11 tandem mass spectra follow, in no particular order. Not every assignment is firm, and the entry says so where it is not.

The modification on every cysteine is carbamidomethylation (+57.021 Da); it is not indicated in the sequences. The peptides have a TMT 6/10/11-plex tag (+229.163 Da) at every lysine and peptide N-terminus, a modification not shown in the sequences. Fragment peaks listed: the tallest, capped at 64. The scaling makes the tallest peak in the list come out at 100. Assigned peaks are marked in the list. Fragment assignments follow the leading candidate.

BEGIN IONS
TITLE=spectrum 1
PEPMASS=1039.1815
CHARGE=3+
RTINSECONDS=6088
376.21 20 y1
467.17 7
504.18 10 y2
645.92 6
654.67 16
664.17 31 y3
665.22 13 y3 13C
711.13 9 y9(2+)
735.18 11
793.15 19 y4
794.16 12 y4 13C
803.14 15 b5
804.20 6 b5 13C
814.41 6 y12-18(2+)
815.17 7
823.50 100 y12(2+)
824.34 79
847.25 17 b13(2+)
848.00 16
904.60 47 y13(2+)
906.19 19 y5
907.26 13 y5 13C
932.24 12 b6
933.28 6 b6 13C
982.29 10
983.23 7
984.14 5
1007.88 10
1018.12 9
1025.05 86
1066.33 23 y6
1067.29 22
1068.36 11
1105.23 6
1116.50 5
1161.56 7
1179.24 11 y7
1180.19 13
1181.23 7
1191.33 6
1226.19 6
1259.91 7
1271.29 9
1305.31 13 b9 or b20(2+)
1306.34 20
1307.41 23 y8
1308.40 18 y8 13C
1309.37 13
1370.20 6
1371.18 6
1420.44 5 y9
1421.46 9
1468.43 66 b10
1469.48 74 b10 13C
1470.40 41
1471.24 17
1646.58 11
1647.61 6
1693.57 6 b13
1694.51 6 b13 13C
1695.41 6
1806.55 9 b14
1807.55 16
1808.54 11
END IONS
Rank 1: LSEMLEEEDYPGAIQLCLECQK as its M+2 isotope
Assignment confidence: more likely than not, 65%
Could also be: LSEMLEEEDYPGAIQ[+0.9840]LCLECQK as its M+1 isotope, less likely, 35%
Neutral mass: 3114.523 Da (M+2 peak)

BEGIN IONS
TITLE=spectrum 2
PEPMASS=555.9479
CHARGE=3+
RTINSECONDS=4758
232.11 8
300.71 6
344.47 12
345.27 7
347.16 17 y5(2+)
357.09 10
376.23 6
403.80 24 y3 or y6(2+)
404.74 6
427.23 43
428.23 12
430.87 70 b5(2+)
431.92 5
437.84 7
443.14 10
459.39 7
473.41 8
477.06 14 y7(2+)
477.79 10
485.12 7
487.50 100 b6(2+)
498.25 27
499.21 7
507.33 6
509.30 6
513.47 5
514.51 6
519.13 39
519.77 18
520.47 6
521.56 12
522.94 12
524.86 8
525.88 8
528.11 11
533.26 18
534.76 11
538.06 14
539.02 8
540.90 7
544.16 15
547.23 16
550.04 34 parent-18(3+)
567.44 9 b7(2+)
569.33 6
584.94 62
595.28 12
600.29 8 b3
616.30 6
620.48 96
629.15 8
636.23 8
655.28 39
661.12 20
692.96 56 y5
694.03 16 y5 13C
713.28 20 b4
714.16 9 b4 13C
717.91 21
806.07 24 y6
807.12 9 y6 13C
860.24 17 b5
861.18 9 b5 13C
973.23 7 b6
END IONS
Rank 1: LPCIFICENN[+0.9840]R
Assignment confidence: highly likely, 85%
Could also be: LPCIFICEN[+0.9840]NR, less likely, 15%
Precursor mass error: +0.1 ppm
Intensity explained: 39%
Neutral mass: 1664.822 Da
Order taken from the database: L1-C3, E8-R11

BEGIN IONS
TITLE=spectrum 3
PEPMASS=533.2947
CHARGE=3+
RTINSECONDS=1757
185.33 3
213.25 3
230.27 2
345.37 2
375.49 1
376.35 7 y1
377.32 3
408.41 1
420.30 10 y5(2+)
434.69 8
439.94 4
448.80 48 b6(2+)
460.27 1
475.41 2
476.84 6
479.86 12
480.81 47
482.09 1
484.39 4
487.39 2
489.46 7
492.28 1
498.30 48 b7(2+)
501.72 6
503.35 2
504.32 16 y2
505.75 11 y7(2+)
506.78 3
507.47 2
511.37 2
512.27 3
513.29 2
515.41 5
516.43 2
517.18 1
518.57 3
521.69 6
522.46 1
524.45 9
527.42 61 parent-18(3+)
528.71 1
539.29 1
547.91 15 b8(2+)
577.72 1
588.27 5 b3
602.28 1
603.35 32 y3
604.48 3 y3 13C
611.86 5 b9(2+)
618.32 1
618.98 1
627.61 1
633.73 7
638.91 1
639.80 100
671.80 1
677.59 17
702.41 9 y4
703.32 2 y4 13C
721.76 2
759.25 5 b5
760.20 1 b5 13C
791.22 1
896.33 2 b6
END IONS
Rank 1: DQN[+0.9840]GNHVVQK
Assignment confidence: almost certain, 98%
Precursor mass error: -0.2 ppm
Intensity explained: 49%
Neutral mass: 1596.862 Da
Order taken from the database: D1-N3, G4-N5

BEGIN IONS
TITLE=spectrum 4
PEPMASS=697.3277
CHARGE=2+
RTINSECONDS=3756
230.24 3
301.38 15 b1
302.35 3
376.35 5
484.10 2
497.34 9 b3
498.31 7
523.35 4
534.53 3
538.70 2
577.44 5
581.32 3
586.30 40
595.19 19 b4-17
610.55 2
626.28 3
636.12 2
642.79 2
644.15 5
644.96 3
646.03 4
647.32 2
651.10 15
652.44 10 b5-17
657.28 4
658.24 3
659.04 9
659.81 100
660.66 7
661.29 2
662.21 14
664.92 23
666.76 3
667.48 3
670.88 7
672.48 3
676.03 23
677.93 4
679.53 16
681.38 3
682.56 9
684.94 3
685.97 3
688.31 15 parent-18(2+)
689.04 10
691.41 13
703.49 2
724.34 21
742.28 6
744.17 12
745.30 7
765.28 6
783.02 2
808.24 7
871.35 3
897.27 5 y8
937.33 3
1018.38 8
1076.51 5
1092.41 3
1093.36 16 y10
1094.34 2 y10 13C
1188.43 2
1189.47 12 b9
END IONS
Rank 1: APVN[+0.9840]GCCSLEG
Assignment confidence: less likely, 35%
Could also be: something unlisted, more likely than not, 65%
Neutral mass: 1392.641 Da

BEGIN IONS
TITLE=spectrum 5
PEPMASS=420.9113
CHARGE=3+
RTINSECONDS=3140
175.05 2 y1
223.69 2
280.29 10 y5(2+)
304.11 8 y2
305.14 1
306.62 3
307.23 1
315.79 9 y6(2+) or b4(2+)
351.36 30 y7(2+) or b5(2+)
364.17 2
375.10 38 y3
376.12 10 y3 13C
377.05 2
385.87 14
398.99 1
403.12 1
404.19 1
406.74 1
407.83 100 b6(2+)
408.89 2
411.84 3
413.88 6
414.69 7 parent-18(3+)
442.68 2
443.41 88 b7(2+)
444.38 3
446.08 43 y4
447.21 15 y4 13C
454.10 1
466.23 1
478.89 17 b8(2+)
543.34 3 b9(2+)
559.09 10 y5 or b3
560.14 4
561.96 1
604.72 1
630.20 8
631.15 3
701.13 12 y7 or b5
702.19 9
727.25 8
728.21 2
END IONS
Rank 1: DITAALAAER as its M+1 isotope
Assignment confidence: almost certain, 99%
Intensity explained: 83%
Neutral mass: 1259.712 Da (M+1 peak)
Order taken from the database: D1-A5

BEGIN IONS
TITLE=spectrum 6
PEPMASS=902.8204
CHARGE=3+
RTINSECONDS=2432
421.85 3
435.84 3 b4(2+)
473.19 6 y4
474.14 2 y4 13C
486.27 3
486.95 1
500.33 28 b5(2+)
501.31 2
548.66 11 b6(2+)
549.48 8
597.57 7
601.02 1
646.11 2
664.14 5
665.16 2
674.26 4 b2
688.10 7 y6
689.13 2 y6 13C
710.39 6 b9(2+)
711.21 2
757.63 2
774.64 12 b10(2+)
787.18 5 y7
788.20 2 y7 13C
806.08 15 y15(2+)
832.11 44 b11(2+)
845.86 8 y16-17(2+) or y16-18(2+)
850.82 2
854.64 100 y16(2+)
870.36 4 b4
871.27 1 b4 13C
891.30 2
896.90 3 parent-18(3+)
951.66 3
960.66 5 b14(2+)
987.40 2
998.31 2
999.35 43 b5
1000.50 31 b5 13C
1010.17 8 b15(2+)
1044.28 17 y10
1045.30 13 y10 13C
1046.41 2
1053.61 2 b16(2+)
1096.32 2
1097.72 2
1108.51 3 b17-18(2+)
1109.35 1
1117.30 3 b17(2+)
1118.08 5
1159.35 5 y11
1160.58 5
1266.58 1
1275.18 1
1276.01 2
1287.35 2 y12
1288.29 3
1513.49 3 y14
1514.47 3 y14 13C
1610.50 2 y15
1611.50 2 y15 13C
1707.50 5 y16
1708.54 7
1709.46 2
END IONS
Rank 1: SKPVEPPPEQN[+0.9840]GSIVSQPNSR
Assignment confidence: almost certain, 98%
Precursor mass error: +0.1 ppm
Intensity explained: 83%
Neutral mass: 2705.439 Da
Order taken from the database: S1-K2, P3-V4, P8-E9, G12-I14, P18-R21

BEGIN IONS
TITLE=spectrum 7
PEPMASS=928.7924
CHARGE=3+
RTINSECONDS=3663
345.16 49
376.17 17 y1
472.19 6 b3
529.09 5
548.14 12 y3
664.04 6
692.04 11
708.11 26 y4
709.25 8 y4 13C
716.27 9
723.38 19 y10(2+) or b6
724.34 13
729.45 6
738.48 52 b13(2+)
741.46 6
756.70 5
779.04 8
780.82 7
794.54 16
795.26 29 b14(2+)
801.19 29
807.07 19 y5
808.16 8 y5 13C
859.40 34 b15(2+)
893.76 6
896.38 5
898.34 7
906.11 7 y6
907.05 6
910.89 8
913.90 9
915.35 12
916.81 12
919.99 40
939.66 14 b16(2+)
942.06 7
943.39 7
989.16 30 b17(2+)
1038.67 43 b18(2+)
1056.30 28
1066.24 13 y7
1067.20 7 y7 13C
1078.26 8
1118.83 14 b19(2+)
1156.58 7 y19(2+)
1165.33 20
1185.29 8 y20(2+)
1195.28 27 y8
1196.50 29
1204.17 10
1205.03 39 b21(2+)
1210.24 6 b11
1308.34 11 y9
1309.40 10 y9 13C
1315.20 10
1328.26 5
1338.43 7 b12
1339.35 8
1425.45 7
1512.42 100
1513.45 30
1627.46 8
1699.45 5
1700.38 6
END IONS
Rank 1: GQGPPGSGQSQQHIECVVCGDK as its M+1 isotope
Assignment confidence: almost certain, 99%
Intensity explained: 46%
Neutral mass: 2783.355 Da (M+1 peak)
Order taken from the database: G1-Q2, P4-Q11, G20-D21

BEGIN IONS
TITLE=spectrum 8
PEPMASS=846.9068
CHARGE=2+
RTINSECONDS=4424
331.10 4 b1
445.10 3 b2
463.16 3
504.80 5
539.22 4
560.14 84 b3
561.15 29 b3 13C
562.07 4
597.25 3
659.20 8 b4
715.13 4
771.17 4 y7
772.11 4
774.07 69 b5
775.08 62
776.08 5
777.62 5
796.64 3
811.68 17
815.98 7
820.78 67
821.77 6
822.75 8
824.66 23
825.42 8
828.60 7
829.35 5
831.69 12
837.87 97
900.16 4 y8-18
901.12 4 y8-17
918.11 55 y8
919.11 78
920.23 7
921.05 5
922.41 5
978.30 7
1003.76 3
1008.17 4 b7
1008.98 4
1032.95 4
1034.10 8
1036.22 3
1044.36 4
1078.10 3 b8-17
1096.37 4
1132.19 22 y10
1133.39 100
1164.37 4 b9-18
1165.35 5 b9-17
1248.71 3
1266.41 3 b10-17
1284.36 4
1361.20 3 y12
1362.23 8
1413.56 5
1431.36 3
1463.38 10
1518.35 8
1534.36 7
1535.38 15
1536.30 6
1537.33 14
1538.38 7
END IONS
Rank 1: TNDVDFSSSTFSR as its M+1 isotope
Assignment confidence: highly likely, 95%
Intensity explained: 31%
Neutral mass: 1691.799 Da (M+1 peak)
Order taken from the database: S8-R13

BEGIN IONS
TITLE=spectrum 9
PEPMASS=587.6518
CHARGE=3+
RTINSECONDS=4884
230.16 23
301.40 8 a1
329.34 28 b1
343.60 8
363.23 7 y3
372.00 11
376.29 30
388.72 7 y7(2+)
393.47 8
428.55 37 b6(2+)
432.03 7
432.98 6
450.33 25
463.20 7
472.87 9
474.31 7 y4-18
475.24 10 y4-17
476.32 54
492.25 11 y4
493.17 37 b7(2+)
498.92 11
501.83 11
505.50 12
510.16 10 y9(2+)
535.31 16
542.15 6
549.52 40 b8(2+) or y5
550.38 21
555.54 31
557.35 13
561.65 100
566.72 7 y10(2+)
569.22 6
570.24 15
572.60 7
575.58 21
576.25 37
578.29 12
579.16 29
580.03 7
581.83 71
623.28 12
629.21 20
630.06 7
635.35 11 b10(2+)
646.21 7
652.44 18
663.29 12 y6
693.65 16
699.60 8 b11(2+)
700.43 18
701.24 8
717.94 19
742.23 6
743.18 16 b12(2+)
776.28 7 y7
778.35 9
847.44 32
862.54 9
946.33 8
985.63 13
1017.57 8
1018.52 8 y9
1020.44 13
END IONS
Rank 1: VGDQIIEINGESTR as its M+1 isotope
Assignment confidence: almost certain, 98%
Intensity explained: 24%
Neutral mass: 1759.934 Da (M+1 peak)
Order taken from the database: G2-Q4, N9-G10, T13-R14

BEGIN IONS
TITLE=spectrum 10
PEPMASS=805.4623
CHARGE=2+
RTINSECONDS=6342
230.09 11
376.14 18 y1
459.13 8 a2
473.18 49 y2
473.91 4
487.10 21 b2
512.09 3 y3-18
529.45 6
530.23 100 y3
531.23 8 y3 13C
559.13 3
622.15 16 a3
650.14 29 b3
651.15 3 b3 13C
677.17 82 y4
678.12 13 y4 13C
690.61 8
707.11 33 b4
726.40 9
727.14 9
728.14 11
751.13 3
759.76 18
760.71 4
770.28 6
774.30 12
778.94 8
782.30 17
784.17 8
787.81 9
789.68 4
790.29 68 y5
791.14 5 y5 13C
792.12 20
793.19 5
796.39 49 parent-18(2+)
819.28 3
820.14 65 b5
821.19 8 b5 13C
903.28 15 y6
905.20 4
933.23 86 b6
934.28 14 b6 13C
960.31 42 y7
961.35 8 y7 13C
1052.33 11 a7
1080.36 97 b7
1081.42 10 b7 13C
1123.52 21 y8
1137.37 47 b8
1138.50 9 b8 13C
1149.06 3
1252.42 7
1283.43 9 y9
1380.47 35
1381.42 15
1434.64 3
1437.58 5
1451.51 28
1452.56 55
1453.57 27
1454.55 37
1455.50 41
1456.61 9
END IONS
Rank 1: PCYGILFGPK
Assignment confidence: almost certain, 99%
Precursor mass error: -0.2 ppm
Intensity explained: 68%
Neutral mass: 1608.910 Da
Order taken from the database: none

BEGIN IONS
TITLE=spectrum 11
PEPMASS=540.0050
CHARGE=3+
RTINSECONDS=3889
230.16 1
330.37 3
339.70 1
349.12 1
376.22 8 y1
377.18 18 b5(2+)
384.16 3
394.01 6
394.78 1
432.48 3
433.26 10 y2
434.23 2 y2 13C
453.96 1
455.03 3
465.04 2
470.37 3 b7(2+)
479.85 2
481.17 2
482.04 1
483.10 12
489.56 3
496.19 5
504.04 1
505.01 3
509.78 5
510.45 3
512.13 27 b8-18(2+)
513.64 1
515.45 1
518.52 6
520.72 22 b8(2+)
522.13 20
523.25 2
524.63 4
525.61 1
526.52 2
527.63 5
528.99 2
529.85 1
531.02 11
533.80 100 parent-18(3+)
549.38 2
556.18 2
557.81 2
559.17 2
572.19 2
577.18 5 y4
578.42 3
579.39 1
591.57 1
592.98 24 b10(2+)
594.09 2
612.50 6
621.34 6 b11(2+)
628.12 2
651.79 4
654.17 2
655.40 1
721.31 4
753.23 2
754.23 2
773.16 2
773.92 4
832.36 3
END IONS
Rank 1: VVLIVGETGSGK as its M+1 isotope
Assignment confidence: almost certain, 99%
Intensity explained: 57%
Neutral mass: 1616.993 Da (M+1 peak)
Order taken from the database: V1-V5, G6-E7, G9-S10

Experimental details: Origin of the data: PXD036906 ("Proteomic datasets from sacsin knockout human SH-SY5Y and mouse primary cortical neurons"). The sample was taken from Mus musculus. The proteins were cleaved with trypsin. Ions fragmented via CID. Fragment m/z values are accurate only to about 0.5.